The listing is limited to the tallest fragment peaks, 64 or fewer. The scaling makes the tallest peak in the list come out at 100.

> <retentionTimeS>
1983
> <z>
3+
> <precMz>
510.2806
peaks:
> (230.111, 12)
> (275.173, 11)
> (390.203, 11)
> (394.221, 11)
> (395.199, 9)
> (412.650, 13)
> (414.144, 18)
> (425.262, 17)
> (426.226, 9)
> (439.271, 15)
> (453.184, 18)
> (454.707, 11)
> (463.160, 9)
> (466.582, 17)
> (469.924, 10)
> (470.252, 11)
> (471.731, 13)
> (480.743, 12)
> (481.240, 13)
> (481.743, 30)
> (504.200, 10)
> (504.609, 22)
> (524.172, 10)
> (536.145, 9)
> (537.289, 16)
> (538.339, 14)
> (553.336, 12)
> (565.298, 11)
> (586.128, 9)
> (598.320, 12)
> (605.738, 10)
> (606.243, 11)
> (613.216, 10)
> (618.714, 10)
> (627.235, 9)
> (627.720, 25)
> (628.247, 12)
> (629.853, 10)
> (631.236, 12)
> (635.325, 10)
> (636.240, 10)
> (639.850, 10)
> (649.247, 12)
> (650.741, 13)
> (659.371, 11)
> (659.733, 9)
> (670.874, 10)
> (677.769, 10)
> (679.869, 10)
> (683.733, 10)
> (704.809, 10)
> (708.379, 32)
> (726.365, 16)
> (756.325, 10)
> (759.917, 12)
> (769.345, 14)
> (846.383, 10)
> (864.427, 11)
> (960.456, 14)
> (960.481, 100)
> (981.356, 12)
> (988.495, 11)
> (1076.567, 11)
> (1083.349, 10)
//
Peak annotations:
y5	726.365
y7	960.481
y7^2+	480.743
y8^2+	537.289
y11^2+	679.869
y12^2+	708.379
y3-H2O	394.221
y3-NH3	395.199
y11-H2O^2+	670.874
p-NH3^3+	504.609
y7^2+ M+1	481.240
Possible peptides:
  LGTALLPHQWQHK 99%
Elemental formula: C71H109N21O17
Monoisotopic mass: 1527.8310 Da
Intensity explained: 28%
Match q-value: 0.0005
Protein match: Acyl-coenzyme A thioesterase 8 (ACOT8, O14734)
Protein positions: 236-248
Measured neutral mass: 1527.820 Da
Order not shown by the fragments: T3-L5, P7-H8, Q9-K13

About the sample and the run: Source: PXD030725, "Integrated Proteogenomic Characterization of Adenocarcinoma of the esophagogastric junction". Biological source: Homo sapiens. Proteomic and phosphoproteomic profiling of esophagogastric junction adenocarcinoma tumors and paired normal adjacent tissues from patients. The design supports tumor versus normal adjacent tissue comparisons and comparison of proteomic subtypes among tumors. The sample: material: esophagogastric junction tissue. Proteolytic enzyme: trypsin. Data acquired on autoflex.